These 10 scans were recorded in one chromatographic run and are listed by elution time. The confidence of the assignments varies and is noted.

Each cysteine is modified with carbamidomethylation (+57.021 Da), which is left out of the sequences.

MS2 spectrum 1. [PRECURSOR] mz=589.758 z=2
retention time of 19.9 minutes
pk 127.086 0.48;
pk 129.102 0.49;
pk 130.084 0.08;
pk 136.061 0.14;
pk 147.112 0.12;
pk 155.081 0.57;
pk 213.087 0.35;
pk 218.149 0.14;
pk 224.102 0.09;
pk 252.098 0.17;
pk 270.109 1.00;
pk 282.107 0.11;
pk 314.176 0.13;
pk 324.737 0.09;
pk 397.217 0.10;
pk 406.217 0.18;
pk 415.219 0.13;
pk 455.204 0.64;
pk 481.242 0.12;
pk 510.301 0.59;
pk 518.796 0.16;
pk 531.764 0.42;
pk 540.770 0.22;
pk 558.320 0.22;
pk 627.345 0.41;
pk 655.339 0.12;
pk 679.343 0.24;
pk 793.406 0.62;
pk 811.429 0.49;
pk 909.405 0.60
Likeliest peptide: GPDPSS[+79.9663]PDKAK
Conf.: very high
Mods: phosphorylation on S6; Taxon: Homo sapiens
Interpreted peaks: 127.086: a2+, 129.102: y1-H2O+, 130.084: y1-NH3+, 147.112: y1+, 155.081: b2+, 213.087: int. PD, 218.149: y2+, 252.098: b3-H2O+, 270.109: b3+, 314.176: y6-H3PO4++, 406.217: y8-H3PO4++, 455.204: y8++, 540.770: precursor-H3PO4++, 558.320: y5+, 627.345: y6-H3PO4+, 811.429: y8-H3PO4+, 909.405: y8+

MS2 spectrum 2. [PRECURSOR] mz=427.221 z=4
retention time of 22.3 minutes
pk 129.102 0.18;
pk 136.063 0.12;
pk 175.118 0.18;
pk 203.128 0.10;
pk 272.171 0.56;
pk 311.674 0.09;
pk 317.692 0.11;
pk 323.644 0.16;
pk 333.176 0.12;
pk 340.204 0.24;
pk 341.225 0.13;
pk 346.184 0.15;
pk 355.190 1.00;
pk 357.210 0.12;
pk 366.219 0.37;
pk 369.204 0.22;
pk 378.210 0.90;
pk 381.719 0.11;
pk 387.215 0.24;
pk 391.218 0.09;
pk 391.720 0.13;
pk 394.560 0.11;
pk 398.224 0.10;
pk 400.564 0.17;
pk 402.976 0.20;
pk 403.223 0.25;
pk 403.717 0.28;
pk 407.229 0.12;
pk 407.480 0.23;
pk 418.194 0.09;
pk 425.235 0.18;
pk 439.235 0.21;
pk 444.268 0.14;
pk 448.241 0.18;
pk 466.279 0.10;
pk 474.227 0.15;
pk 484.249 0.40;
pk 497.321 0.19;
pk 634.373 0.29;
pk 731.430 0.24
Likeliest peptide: RERPT[+79.9663]SPAPHRPPK
Conf.: low
Not ruled out: RERPTS[+79.9663]PAPHRPPK, low
Taxon: Homo sapiens
Interpreted peaks for the leading candidate: 129.102: y1-H2O+, 311.674: b5-H3PO4++, 317.692: y5++, 355.190: b6-H3PO4++, 366.219: y6++, 391.218: int. PHR, 403.717: b7-H3PO4++, 439.235: b8-H3PO4++, 497.321: y4+, 634.373: y5+, 731.430: y6+

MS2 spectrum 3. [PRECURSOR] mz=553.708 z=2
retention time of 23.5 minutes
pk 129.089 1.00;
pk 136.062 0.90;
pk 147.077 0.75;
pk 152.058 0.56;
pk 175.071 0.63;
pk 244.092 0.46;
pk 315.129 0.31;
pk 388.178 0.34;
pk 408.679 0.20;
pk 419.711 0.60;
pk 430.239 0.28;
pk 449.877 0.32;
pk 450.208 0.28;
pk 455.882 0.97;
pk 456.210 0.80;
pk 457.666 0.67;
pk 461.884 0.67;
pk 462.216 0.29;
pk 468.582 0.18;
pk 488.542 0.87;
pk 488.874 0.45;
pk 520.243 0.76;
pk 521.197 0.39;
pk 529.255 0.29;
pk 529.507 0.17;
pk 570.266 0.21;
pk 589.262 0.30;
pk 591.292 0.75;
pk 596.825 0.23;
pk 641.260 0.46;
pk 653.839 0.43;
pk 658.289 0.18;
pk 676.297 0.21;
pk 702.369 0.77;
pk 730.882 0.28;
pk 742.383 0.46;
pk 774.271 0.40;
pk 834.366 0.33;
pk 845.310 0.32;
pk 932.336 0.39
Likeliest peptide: SSSASS[+79.9663]PEM[+15.9949]K
Conf.: high
Mods: phosphorylation on S6 and oxidation on M9; Taxon: Homo sapiens
Interpreted peaks: 147.077: a2+, 175.071: b2+, 244.092: b3-H2O+, 315.129: b4-H2O+, 457.666: y8-H2O++, 520.243: y4+, 589.262: y5-H3PO4+, 676.297: y6-H3PO4+, 774.271: y6+, 834.366: y8-H3PO4+, 845.310: y7+, 932.336: y8+

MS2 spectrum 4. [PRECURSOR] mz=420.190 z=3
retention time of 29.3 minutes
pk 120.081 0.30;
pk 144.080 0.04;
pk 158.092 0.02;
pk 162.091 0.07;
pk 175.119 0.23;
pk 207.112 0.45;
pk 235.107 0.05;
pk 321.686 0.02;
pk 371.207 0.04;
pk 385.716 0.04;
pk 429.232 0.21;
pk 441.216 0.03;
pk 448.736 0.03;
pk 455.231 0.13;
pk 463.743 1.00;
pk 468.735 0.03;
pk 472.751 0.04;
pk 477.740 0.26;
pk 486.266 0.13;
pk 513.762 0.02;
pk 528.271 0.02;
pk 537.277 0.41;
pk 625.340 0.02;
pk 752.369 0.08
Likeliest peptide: SFS[+79.9663]SQRPVDR
Conf.: very high
Mods: phosphorylation on S3; Taxon: Homo sapiens
Interpreted peaks: 120.081: imm F, 158.092: y1-NH3+, 175.119: y1+, 207.112: a2+, 235.107: b2+, 321.686: y5++, 385.716: y6++, 429.232: y7++, 463.743: y8-H3PO4++, 486.266: y4+, 537.277: y9-H3PO4++, 625.340: y5-NH3+

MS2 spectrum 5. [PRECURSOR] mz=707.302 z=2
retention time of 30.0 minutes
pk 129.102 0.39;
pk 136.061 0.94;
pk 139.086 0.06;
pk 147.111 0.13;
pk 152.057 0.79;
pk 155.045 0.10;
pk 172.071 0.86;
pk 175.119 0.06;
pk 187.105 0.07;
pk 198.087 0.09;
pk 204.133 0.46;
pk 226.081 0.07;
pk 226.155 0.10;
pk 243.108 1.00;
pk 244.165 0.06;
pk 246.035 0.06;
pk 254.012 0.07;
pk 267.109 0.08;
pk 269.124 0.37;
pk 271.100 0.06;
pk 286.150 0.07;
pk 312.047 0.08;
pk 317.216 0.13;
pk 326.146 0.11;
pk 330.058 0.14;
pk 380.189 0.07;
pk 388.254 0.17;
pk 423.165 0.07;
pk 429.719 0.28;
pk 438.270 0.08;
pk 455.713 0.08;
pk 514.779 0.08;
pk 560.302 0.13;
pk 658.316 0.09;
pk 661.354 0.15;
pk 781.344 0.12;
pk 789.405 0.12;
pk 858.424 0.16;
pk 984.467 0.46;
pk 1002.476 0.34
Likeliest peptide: GNAAGSS[+79.9663]QTGDALGK
Conf.: high
Not ruled out: GNAAGS[+79.9663]SQTGDALGK, very low
Mods: phosphorylation on S7; Taxon: Homo sapiens
Interpreted peaks for the leading candidate: 129.102: y1-H2O+, 147.111: y1+, 155.045: b2-NH3+, 172.071: b2+, 187.105: y2-NH3+, 204.133: y2+, 226.081: b3-NH3+, 243.108: b3+, 317.216: y3+, 388.254: y4+, 429.719: y9-H3PO4++, 560.302: y6+, 658.316: precursor-H3PO4++, 661.354: y7+, 789.405: y8+, 858.424: y9-H3PO4+, 1002.476: y11-H3PO4+

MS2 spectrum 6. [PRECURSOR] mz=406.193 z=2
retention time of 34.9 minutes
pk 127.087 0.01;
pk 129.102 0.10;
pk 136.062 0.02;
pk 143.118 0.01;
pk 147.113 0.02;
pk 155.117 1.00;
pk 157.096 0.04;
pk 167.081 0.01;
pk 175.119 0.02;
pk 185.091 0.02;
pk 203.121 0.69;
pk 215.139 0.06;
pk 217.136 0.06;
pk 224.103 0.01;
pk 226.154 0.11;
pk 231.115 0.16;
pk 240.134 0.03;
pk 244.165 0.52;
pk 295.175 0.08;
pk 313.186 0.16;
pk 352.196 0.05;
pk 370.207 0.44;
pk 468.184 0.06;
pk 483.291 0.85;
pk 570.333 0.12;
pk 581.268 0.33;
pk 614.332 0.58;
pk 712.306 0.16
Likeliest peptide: VMIGS[+79.9663]PK
Conf.: very high
Mods: phosphorylation on S5; Taxon: Homo sapiens
Interpreted peaks: 129.102: y1-H2O+, 147.113: y1+, 203.121: a2+, 226.154: y2-H2O+, 231.115: b2+, 244.165: y2+, 313.186: y3-H3PO4+, 370.207: y4-H3PO4+, 468.184: y4+, 483.291: y5-H3PO4+, 581.268: y5+, 614.332: y6-H3PO4+, 712.306: y6+

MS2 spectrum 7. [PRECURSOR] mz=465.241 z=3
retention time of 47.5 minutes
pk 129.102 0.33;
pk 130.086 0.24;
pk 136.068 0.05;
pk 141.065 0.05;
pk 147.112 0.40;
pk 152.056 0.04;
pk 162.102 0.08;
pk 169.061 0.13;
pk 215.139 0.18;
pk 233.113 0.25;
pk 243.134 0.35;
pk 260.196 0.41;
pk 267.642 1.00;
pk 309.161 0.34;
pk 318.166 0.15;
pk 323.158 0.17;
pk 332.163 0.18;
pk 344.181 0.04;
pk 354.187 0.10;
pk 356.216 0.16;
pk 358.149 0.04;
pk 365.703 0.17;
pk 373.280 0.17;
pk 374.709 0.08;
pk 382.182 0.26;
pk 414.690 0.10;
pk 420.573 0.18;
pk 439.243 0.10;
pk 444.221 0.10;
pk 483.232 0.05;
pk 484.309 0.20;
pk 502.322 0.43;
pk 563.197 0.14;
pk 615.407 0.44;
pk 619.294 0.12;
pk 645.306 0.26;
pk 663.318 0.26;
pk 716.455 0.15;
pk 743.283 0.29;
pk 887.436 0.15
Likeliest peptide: EGGRT[+79.9663]PTLEILK
Conf.: very high
Mods: phosphorylation on T5; Taxon: Homo sapiens
Interpreted peaks: 129.102: y1-H2O+, 130.086: y1-NH3+, 147.112: y1+, 169.061: b2-H2O+, 260.196: y2+, 344.181: int. TLE, 356.216: int. LEI, 373.280: y3+, 382.182: b4-H2O+, 483.232: b5-H3PO4+, 484.309: y4-H2O+, 502.322: y4+, 563.197: b5-H2O+, 615.407: y5+, 716.455: y6+

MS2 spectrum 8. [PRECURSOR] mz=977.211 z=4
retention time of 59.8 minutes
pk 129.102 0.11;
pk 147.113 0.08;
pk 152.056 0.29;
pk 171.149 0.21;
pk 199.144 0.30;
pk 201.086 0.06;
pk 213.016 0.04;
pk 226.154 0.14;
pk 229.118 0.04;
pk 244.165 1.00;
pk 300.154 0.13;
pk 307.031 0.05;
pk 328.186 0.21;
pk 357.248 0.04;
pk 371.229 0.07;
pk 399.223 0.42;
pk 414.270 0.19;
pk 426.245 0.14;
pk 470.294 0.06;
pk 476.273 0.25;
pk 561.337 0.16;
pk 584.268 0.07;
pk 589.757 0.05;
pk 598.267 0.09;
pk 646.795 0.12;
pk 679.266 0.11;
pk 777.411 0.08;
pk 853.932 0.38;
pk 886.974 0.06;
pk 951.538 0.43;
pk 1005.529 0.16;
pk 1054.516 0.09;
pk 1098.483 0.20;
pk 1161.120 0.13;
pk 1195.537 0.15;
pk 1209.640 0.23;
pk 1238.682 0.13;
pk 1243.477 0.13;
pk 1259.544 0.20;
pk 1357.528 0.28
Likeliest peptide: SDNSDIRPSGS[+79.9663]PPPPTLPAS[+79.9663]PSNHVSSLPPFIAPPGR
Conf.: low
Not ruled out: S[+79.9663]DNSDIRPSGSPPPPTLPAS[+79.9663]PSNHVSSLPPFIAPPGR, very low; SDNS[+79.9663]DIRPSGSPPPPTLPAS[+79.9663]PSNHVSSLPPFIAPPGR, very low; SDNSDIRPS[+79.9663]GSPPPPTLPAS[+79.9663]PSNHVSSLPPFIAPPGR, very low
Taxon: Homo sapiens
Interpreted peaks for the leading candidate: 426.245: y4+, 476.273: y9++, 598.267: b12-H3PO4++, 646.795: b13-H3PO4++, 886.974: y17++, 951.538: y9+, 1005.529: y20-H3PO4++, 1054.516: y20++, 1098.483: b11-H3PO4+, 1161.120: y23-H3PO4++, 1195.537: b12-H3PO4+, 1209.640: y24-H3PO4++, 1238.682: y12+

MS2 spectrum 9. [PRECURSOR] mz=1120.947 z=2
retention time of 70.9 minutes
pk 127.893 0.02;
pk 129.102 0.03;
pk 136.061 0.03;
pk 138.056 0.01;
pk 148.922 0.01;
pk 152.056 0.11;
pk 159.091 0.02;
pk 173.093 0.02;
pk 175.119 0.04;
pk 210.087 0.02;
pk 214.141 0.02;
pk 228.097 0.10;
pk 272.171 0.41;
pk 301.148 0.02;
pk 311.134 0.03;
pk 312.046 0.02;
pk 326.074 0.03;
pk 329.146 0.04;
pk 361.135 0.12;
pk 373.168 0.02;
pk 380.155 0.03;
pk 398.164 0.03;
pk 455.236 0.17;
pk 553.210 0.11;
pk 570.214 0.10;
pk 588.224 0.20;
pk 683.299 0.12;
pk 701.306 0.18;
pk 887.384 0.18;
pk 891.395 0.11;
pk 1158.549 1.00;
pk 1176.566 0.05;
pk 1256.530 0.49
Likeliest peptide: S[+79.9663]SATSGDIWPGLSAYDNS[+79.9663]PR
Conf.: low
Not ruled out: SS[+79.9663]ATSGDIWPGLSAYDNS[+79.9663]PR, very low
Taxon: Homo sapiens
Interpreted peaks for the leading candidate: 159.091: imm W, 173.093: int. AT, 175.119: y1+, 228.097: b3-H3PO4+, 272.171: y2+, 326.074: b3+, 329.146: b4-H3PO4+, 361.135: int. TSGD, 373.168: int. SGDI, 455.236: y4-H3PO4+, 553.210: y4+, 588.224: b7-H3PO4+, 701.306: b8-H3PO4+, 887.384: b9-H3PO4+, 891.395: y8-H3PO4+, 1158.549: y11-H3PO4+, 1256.530: y11+

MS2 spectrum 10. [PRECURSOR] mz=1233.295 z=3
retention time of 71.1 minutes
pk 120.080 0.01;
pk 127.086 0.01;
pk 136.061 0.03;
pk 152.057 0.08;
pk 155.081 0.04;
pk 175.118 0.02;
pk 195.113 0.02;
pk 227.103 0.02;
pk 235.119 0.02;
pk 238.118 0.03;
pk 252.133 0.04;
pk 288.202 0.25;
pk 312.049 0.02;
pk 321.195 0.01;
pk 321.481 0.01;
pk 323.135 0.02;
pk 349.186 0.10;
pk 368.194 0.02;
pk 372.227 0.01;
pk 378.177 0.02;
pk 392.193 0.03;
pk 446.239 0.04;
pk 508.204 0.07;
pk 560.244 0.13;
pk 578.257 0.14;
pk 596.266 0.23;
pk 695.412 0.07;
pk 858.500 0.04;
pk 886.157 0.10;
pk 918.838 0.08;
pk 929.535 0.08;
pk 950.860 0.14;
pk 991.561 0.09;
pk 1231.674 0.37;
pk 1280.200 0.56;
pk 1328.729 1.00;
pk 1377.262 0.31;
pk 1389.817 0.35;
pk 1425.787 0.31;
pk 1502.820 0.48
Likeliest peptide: EAAS[+79.9663]PGTPGPPPPPPAASGPGPGAAAAPHLLAASILADLR
Conf.: moderate
Not ruled out: EAASPGT[+79.9663]PGPPPPPPAASGPGPGAAAAPHLLAASILADLR, very low
Taxon: Homo sapiens
Interpreted peaks for the leading candidate: 127.086: int. PG-CO, 155.081: int. PG, 175.118: y1+, 195.113: int. PP, 235.119: int. PH, 252.133: int. PGP, 288.202: y2+, 349.186: int. PGPP, 368.194: int. PGAAA, 446.239: int. PGPPP, 596.266: b7-H3PO4+, 695.412: y13++, 858.500: y8+, 929.535: y9+, 991.561: y21++, 1231.674: y27++, 1280.200: y28++, 1328.729: y29++, 1377.262: y30++, 1389.817: y13+, 1425.787: y31++, 1502.820: y33++

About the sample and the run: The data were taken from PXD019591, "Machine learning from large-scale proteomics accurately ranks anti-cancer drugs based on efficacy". The biological material was derived from Homo sapiens. Sample details: material: cancer cell line. Peptides were generated by digestion with trypsin. The mass spectrometer was Q Exactive Plus.